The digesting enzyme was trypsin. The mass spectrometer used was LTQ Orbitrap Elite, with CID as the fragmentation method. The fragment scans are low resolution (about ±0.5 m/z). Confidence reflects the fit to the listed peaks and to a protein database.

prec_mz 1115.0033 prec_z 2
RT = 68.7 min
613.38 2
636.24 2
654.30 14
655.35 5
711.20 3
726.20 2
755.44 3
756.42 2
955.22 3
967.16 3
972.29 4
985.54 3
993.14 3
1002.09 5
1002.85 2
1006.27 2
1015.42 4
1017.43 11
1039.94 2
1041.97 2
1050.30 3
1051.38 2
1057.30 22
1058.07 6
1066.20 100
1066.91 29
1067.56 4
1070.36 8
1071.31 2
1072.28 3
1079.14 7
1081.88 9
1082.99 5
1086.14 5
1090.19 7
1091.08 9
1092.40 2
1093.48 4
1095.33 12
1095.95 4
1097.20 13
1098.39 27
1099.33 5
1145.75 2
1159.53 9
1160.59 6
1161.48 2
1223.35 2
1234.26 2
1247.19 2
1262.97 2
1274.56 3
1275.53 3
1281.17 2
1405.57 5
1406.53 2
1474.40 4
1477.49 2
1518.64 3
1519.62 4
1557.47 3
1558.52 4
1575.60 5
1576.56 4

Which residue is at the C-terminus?
K, lysine.

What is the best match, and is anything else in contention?
1. KAGS(ph)DGDIMDSSTETPPISIK: 99%

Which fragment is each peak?
613.38 is b7-H3PO4, 636.24 is y6-H2O, 654.30 is y6, 655.35 is y6 iso1, 711.20 is b7, 726.20 is b8-H3PO4, 755.44 is y7, 955.22 is b9, 972.29 is b10-H3PO4, 985.54 is y9, 1015.42 is y19++, 1066.20 is precursor-H3PO4++, 1070.36 is b10, 1071.31 is b10 iso1, 1159.53 is y11, 1160.59 is y11 iso1, 1274.56 is y12, 1275.53 is y12 iso1, 1405.57 is y13, 1406.53 is y13 iso1, 1474.40 is b14, 1477.49 is b15-H3PO4, 1518.64 is y14, 1557.47 is b15-H2O, 1558.52 is b15-NH3, 1575.60 is b15, 1576.56 is b15 iso1

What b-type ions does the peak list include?
b7, b9, b10, b14 and b15.

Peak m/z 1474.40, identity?
mz=1474.40; ion=b14; description=the first 14 residues (KAGSDGDIMDSSTE), charge 1+

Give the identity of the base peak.
The ion observed at m/z 1066.20 is precursor-H3PO4++. It represents the whole peptide after loss of phosphoric acid.

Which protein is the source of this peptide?
Capping protein, Arp2/3 and myosin-I linker protein 2 (Carmil2, Q3V3V9), residues 1131 to 1151.